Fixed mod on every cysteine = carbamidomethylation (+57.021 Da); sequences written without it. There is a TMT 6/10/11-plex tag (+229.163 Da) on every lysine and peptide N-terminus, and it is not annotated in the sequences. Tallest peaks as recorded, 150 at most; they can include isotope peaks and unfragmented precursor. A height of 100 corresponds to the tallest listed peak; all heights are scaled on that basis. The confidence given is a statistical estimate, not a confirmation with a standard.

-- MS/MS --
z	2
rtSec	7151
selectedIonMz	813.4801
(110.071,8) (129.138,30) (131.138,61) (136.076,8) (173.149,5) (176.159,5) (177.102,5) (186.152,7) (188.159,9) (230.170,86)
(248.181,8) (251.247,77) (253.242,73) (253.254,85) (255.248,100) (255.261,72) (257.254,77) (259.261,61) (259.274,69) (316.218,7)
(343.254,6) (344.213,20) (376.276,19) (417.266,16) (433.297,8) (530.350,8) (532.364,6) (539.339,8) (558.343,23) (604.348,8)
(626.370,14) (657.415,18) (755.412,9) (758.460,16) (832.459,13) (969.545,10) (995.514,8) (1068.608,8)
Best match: NTIVTIESYK, 0.99
Modifications: only the fixed ones
Theoretical neutral mass: 1624.9442 Da
Error: +0.9 ppm
Matched intensity: 34%
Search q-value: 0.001
Source protein: L-Fucosyltransferase (MGAL_10B064450, A0A8B6CV15)
Protein positions: 30-39
Ions assigned: tag reporter (129.138); tag reporter (131.138); immonium Y (136.076); intact tag (230.170); a1 (316.218); b1 (344.213); y1 (376.276); a2 (417.266); a3 (530.350); y2 (539.339); b3 (558.343); y3 (626.370); b4 (657.415); y4 (755.412); b5 (758.460); y6 (969.545); y7 (1068.608)

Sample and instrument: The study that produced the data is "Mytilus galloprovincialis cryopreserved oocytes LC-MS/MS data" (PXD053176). Organism: Mytilus galloprovincialis. The sample: material: oocytes; multiplexed conditions: seawater control, DMSO 1.5 M, ethylene glycol 1.5 M, each cryoprotectant with flash freezing or monitored slow freezing; fraction: 5. Protein digestion was performed with trypsin. Acquisition was done on LTQ Orbitrap Elite.